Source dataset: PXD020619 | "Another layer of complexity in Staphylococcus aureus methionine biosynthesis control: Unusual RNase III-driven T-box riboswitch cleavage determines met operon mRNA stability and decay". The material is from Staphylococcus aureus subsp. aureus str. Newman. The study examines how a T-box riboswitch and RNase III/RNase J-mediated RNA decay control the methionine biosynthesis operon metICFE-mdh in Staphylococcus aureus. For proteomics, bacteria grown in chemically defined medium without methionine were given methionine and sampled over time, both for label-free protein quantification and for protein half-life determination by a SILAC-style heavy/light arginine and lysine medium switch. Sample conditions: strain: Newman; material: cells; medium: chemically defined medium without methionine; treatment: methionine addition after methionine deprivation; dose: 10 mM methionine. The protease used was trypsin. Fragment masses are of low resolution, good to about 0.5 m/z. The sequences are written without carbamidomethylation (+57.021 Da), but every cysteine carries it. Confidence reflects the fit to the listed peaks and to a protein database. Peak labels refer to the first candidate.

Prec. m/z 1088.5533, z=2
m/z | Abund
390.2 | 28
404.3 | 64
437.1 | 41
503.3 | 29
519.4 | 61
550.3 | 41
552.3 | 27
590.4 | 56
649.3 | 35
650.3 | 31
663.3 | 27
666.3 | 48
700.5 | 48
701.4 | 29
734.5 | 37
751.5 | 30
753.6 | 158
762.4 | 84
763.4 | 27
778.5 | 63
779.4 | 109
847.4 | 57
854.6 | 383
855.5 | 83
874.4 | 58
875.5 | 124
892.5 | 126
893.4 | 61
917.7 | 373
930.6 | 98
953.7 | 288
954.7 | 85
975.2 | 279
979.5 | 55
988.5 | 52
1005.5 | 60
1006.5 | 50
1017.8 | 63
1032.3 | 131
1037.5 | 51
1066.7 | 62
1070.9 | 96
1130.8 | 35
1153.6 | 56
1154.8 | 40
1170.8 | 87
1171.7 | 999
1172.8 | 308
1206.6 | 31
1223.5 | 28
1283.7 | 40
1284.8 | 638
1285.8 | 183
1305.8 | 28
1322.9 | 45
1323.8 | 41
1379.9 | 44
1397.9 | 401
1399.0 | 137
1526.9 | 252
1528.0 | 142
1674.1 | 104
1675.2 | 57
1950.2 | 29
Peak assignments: {"404.3": "y3 +K[Label:13C(6)15N(2)]LK[Label:13C(6)15N(2)]", "519.4": "y4 +D", "590.4": "y5 +A", "753.6": "y6 +Y", "854.6": "y7 +T", "953.7": "y8 +V", "1171.7": "y10 +SM", "1284.8": "y11 +L", "1397.9": "y12 +L", "1526.9": "y13 +E", "1674.1": "y14 +F", "917.7": "y15++ +C", "975.2": "y16++ +D", "1032.3": "y17++ +N", "503.3": "b4", "779.4": "b6 +FE", "892.5": "b7 +L", "1005.5": "b8 +L", "1223.5": "b10 +SM", "1322.9": "b11 +V", "1066.7": "y9-H2O", "1379.9": "y12-H2O", "762.4": "b6-NH3", "874.4": "b7-H2O", "875.5": "b7-NH3", "988.5": "b8-NH3", "1206.6": "b10-NH3", "1305.8": "b11-NH3", "751.5": "a6", "763.4": "b6-NH3 13C", "855.5": "y7 13C", "893.4": "b7 13C", "954.7": "y8 13C", "1172.8": "y10 13C", "1285.8": "y11 13C", "1323.8": "b11 13C", "1399.0": "y12 13C", "1528.0": "y13 13C", "1675.2": "y14 13C"}
Putative IDs:
- INDCFELLSMVTYADK[Label:13C(6)15N(2)]LK[Label:13C(6)15N(2)] (high)
Modified residues: a heavy SILAC label on K16 and a heavy SILAC label on K18
Elemental formula: C84[13C]12H154N18[15N]4O30S2
Precursor mass error: -0.3 ppm
Matched intensity: 84%
Bonds covered: 14 of 17
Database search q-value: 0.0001
Protein match: Transcriptional regulator SarA (sarA, A6QES8)
Residues: 6-23
Organism: Staphylococcus aureus